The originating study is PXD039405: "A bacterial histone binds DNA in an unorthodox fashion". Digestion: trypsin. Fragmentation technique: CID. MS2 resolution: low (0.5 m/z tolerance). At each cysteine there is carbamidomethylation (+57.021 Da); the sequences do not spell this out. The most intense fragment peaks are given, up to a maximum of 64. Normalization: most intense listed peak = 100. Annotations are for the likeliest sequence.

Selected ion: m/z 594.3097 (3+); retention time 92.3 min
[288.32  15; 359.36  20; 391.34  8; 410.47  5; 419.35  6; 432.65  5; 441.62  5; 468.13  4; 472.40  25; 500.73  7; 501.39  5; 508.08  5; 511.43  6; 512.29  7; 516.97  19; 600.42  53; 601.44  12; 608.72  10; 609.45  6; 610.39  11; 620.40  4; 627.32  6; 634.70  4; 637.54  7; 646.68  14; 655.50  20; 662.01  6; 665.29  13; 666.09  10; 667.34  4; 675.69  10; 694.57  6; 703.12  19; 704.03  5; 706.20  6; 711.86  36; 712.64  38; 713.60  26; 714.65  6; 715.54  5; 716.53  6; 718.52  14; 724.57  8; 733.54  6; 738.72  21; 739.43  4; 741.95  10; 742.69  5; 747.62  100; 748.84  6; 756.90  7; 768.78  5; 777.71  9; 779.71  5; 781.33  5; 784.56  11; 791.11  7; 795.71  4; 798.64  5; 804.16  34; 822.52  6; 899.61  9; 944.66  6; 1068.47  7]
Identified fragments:
288.32 → y2
359.36 → y3
472.40 → y4
600.42 → y5
713.60 → y6
784.56 → y7
899.61 → y8
822.52 → y16^2
610.39 → b6
781.33 → b8
391.34 → b8^2
1068.47 → b11
655.50 → b13^2
711.86 → b14^2
747.62 → b15^2
804.16 → b16^2
703.12 → b14-18^2
601.44 → y5 M+1
714.65 → y6 M+1
Proposed peptide: HAIGCANGTDAIQIALR (99%)
Modifications: only the fixed ones
Molecular formula: C74H125N25O24S
Calculated mass: 1779.9050 Da
Mass error: +1.3 ppm
Intensity explained: 54%
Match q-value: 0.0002
Measured neutral mass: 1779.907 Da